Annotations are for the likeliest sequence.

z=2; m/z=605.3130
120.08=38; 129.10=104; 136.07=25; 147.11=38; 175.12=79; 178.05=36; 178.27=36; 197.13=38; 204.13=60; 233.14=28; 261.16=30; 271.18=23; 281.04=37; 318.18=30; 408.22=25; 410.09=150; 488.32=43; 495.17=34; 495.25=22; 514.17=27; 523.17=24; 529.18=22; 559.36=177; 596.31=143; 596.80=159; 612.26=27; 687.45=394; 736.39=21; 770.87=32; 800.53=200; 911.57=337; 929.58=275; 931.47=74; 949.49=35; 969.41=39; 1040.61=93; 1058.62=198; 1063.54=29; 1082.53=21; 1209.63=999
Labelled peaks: y1 (175.12), y4 (488.32), y5 (559.36), y6 (687.45), y7 (800.53), y8 (929.58), y9 (1058.62), b2 (281.04), b3 (410.09), b4 (523.17), y2-17 (271.18), y8-18 (911.57), y9-18 (1040.61), a4 (495.17), precursor-18^2 (596.31), precursor-17^2 (596.80)
Ranking: {"C(triox)EEIKATVIR": 0.90}
Monoisotopic mass: 1208.6071 Da
Mass error: +3.6 ppm
Intensity explained: 56%
Residues whose order the peaks leave open: T7-I9

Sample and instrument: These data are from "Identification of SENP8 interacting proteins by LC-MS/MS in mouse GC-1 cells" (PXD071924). The biological material was derived from Mus musculus. The study asks which proteins interact with the deneddylase SENP8 in the mouse spermatogonial cell line GC-1. Flag-tagged SENP8 was overexpressed and pulled down with anti-Flag beads, and the pull-down was compared with a negative control pull-down by label-free LC-MS/MS. Recorded for this sample: strain: GC-1 spermatogonial cell line; material: cell lysate; extract: anti-Flag immunoprecipitation, in-gel digest. The protease here was trypsin. Acquisition was done on Orbitrap Fusion Lumos. Note that fragments of known charge are reported as if singly charged.